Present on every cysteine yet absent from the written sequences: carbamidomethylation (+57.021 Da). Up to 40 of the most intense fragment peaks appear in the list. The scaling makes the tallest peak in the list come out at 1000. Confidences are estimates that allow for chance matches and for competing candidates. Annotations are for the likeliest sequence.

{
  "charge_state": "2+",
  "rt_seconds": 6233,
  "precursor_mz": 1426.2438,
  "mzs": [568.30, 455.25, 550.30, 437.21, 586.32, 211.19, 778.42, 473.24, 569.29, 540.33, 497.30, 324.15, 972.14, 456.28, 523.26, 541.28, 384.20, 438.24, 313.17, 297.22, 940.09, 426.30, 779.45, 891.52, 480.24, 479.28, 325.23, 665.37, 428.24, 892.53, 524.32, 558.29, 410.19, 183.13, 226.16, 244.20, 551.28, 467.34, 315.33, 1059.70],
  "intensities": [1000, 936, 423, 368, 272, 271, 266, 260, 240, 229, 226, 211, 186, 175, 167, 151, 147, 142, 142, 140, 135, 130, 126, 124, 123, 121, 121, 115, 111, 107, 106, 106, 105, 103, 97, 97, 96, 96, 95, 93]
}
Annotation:
mz,ion
480.24,y4
1059.70,y9
972.14,y18^2
244.20,b3
315.33,b4
473.24,b6
586.32,b7
226.16,b3-18
297.22,b4-18
455.25,b6-18
568.30,b7-18
665.37,b8-18
778.42,b9-18
891.52,b10-18
558.29,a7
456.28,b6-18 isotope
569.29,b7-18 isotope
779.45,b9-18 isotope
Proposed peptide: AATAGTIPLIPGISTVSELM(+15.99)LGM(+15.99)DYGLK, fairly high
Mods: oxidation on M20 and oxidation on M23
Elemental formula: C126H211N29O41S2
Precursor mass error: -1.0 ppm
Cleavages seen: 7 of 27
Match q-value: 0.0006
Order not fixed by the main ion series: A1-T3, G5-T6, P8-I10, P11-L19, M20-D24, Y25-K28

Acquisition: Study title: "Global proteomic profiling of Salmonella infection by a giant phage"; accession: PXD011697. Recorded for this sample: organism: Salmonella enterica serovar Typhimurium; material: cells; medium: M9CA medium with glucose. Digested with trypsin. The measurements were made on Orbitrap Fusion Lumos. Low-resolution MS/MS; allow 0.5 m/z on fragment masses.